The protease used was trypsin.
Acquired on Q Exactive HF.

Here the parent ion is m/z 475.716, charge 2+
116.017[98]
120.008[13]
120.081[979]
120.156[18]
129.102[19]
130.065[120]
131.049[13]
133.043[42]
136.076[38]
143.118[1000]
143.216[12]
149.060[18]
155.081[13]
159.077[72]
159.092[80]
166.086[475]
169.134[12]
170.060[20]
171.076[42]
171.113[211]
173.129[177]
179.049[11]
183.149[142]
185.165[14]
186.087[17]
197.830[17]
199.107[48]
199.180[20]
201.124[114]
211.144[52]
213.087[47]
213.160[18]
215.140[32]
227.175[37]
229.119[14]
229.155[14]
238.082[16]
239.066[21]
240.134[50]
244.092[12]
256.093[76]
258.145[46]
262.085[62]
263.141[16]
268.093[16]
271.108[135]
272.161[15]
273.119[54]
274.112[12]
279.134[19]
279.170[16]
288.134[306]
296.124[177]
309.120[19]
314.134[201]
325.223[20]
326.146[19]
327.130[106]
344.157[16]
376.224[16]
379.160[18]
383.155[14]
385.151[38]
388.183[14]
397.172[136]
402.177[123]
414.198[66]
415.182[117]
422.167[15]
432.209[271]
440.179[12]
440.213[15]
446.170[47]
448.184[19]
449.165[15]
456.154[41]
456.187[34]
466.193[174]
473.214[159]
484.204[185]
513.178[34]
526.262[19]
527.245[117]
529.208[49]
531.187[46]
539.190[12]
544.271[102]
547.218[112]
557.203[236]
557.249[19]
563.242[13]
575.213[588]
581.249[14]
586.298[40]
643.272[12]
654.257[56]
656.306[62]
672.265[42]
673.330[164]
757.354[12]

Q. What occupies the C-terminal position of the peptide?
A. Phenylalanine, written F.

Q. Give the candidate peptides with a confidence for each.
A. TPDTC[Carbamidomethyl]PLF
Confidence: 98%

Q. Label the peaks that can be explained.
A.
y1	166.086
y2	279.170
y3	376.224
b2	199.107
b3	314.134
b4	415.182
b5	575.213
b6	672.265
b3-H2O	296.124
b4-H2O	397.172
b5-H2O	557.203
b6-H2O	654.257
a2	171.113
a5	547.218
Imm-F	120.081
Imm-C(cam)	133.043

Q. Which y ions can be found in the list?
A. y1, y2 and y3.